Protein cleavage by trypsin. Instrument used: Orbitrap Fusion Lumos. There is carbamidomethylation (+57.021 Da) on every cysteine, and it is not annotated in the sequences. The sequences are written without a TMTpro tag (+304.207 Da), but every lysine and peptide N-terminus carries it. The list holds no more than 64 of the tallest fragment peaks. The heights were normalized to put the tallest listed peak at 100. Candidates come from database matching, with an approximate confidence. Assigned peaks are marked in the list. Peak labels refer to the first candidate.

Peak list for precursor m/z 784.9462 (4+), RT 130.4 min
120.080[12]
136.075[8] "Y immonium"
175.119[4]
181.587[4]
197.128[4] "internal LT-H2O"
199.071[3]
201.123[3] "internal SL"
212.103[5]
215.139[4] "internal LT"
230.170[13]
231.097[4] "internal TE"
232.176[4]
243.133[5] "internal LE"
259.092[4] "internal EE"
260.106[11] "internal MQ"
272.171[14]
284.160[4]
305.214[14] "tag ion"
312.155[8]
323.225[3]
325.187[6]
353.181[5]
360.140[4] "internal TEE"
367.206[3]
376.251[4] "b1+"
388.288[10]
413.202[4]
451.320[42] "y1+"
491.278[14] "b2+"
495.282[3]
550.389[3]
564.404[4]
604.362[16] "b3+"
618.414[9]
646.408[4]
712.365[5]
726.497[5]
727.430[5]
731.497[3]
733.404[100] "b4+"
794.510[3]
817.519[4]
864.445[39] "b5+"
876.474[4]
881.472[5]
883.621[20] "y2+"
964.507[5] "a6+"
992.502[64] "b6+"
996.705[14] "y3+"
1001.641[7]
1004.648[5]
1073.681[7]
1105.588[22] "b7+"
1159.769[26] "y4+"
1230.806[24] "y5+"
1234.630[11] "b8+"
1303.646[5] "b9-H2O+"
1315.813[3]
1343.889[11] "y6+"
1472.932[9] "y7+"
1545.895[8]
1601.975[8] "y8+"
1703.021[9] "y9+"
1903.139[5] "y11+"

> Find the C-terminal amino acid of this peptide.
Lysine, written K.

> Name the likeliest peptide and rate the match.
ADLEMQIESLTEELAYLKK 99%

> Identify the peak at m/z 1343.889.
m/z 1343.889, ion y6+, the last 6 residues (LAYLKK), charge 1+.

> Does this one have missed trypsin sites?
Total missed: 1 (after K18).